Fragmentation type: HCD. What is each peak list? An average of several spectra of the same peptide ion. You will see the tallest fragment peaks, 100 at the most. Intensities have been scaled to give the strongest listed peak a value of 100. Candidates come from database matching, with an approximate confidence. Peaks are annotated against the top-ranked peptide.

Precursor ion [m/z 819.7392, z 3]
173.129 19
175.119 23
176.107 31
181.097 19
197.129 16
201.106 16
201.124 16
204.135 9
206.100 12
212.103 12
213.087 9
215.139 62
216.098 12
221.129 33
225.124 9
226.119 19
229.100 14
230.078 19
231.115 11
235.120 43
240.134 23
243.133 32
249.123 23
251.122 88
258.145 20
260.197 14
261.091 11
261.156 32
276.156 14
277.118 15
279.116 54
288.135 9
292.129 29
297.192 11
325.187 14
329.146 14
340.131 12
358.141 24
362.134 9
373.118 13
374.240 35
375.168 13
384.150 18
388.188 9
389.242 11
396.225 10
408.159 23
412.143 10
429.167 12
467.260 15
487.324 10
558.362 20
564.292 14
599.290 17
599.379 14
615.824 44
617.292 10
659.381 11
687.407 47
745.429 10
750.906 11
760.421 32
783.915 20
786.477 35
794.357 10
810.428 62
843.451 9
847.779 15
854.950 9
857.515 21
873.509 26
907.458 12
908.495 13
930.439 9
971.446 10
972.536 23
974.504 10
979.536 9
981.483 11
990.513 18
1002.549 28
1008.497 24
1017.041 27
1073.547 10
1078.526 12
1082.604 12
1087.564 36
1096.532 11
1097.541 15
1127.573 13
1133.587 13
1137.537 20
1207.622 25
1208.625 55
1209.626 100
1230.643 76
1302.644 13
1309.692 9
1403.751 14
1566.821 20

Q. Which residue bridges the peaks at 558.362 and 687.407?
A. The residue matching the gap of 129.045 is glutamate (E), residue mass 129.043.

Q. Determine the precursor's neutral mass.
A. First m/z − 1.00728, then × 3: 2456.196 Da.

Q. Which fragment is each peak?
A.
204.135 → y2
221.129 → a2
226.119 → internal GPA
231.115 → b2-H2O
249.123 → b2
261.156 → y3
288.135 → b3-H2O
374.240 → y4
487.324 → y5
558.362 → y6
687.407 → y7
786.477 → y8
857.515 → y9
972.536 → y10
1008.497 → b8-H2O
1087.564 → y11
1096.532 → y20-NH3^2+
1137.537 → b9-H2O
1302.644 → y13

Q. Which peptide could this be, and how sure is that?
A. FTGPAK(hex)VYESQDDAVEAILGGK
Confidence: very strong

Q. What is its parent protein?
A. Dihydroxy-acid dehydratase (ilvD, P05791), residues 448 to 469.

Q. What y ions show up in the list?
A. y2, y3, y4, y5, y6, y7, y8, y9, y10, y11 and y13.

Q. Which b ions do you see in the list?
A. b2.